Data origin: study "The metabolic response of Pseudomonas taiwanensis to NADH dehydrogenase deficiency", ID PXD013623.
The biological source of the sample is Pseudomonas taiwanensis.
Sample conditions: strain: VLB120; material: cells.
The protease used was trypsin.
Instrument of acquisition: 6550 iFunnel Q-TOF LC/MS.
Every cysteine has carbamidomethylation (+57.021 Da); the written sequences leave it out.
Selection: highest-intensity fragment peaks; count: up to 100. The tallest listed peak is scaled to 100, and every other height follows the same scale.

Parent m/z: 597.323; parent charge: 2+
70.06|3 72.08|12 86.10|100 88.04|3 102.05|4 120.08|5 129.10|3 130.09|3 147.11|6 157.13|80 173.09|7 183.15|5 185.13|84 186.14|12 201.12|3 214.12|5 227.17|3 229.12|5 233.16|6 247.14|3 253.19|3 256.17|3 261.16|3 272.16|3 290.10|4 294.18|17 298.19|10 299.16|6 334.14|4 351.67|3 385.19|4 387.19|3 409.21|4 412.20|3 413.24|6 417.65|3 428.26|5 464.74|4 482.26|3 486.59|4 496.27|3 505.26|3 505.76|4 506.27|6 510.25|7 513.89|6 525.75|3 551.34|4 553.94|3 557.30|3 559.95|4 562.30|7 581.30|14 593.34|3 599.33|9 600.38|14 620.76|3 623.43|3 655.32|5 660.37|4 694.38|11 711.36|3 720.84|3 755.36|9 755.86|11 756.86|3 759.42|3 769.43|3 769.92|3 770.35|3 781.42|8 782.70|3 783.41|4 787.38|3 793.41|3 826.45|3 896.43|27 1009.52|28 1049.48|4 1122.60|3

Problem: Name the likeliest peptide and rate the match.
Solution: ALLDSLATDFK
Probability: 99%

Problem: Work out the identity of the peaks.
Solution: 147.11 is y1+, 294.18 is y2+, 409.21 is y3+, 510.25 is y4+, 581.30 is y5+, 694.38 is y6+, 781.42 is y7+, 896.43 is y8+, 1009.52 is y9+, 505.26 is y9++, 1122.60 is y10+, 185.13 is b2+, 413.24 is b4+, 129.10 is y1-H2O+, 130.09 is y1-NH3+, 496.27 is y9-H2O++, 482.26 is b5-H2O+, 157.13 is a2+, 173.09 is internal AT, 201.12 is internal SL, 227.17 is internal LL, 229.12 is internal LD, 272.16 is internal SLA, 387.19 is internal DSLA, 86.10 is imm(L/I), 88.04 is imm(D), 120.08 is imm(F)

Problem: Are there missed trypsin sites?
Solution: Count: 0.

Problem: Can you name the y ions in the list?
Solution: y1, y2, y3, y4, y5, y6, y7, y8, y9 and y10.

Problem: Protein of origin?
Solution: Adenylosuccinate lyase (purB, A0ABR6V1E4), residues 65 to 75.

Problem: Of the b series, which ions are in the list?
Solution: b2 and b4.